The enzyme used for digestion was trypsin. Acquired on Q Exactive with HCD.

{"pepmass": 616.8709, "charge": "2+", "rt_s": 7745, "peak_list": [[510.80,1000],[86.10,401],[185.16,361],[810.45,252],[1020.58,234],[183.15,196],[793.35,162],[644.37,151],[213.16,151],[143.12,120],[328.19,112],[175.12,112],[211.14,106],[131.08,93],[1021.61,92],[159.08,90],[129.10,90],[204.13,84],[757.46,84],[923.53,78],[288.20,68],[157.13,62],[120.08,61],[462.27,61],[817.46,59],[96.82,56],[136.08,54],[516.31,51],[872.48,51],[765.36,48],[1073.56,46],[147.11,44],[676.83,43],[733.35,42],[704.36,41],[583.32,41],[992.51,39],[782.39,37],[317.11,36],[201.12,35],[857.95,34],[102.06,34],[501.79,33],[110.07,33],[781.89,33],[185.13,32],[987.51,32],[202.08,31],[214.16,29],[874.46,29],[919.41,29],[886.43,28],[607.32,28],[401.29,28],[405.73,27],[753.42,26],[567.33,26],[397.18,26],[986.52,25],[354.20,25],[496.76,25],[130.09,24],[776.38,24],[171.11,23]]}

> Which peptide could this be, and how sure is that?
VIPLGGLHEIGK, 99%

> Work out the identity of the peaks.
86.10 = imm L/I, 102.06 = imm E, 110.07 = imm H, 129.10 = y1-H2O, 130.09 = y1-NH3, 143.12 = internal LG-CO, 147.11 = y1, 171.11 = internal LG, 183.15 = internal IP-CO, 185.16 = a2, 204.13 = y2, 211.14 = internal IP, 213.16 = b2, 405.73 = y8(2+), 462.27 = y9(2+), 501.79 = y10-H2O(2+), 510.80 = y10(2+), 567.33 = y11(2+), 583.32 = y5, 753.42 = y7, 810.45 = y8, 923.53 = y9, 1020.58 = y10
Likely interfering peptide: SASNDIQDIIR (2+), giving 159.08 = b2, 175.12 = y1, 288.20 = y2, 401.29 = y3, 516.31 = y4, 644.37 = y5, 757.46 = y6, 872.48 = y7, 986.52 = y8, 1073.56 = y9